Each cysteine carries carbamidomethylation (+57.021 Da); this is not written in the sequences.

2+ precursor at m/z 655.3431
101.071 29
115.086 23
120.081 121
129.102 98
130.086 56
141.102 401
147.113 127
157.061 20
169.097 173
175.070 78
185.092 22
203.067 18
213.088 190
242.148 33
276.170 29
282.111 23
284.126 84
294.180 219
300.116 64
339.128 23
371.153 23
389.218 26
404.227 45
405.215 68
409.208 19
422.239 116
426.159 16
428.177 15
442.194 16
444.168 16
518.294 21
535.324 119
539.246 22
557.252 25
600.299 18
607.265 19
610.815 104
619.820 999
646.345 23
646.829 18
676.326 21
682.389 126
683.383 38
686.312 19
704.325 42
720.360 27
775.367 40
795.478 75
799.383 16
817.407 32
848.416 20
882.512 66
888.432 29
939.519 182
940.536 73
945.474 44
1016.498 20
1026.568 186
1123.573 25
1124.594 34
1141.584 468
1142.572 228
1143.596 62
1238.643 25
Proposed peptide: APDSGSLFLQFK
Certainty: confident
PTMs: none
Calculated monoisotopic mass: 1308.6714 Da
Precursor mass error: +0.2 ppm
Explained intensity: 84%
Cleavages seen: 11 of 11
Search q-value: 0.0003
Organism: Bacillus subtilis
Observed mass: 1308.672 Da
Ion assignments: 147.113: y1; 294.180: y2; 422.239: y3; 535.324: y4; 682.389: y5; 795.478: y6; 882.512: y7; 939.519: y8; 1026.568: y9; 1141.584: y10; 1238.643: y11; 619.820: y11++; 169.097: b2; 284.126: b3; 371.153: b4; 428.177: b5; 775.367: b8; 888.432: b9; 1016.498: b10; 129.102: y1-H2O; 130.086: y1-NH3; 276.170: y2-H2O; 404.227: y3-H2O; 405.215: y3-NH3; 518.294: y4-NH3; 1123.573: y10-H2O; 610.815: y11-H2O++; 141.102: a2; 646.345: precursor-H2O++; 646.829: precursor-NH3++; 175.070: internal-DS-CO; 185.092: internal-PD-CO; 203.067: internal-DS; 213.088: internal-PD; 242.148: internal-LQ; 282.111: internal-PDS-H2O; 300.116: internal-PDS; 389.218: internal-FLQ; 557.252: internal-PDSGSL; 101.071: imm. Q; 120.081: imm. F

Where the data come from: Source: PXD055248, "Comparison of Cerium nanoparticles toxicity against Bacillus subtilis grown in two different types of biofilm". The sample derives from Bacillus subtilis. The study compares the proteome of Bacillus subtilis grown in two biofilm modes, pellicle biofilm and swarming, and the bacterial response to cerium oxide and SiO2 nanoparticles at high and low concentrations in each mode. Shotgun proteomics was used to find differences linked to growth mode, such as sporulation, and to nanoparticle exposure, such as iron homeostasis. Digestion was done with trypsin. The instrument was Q Exactive.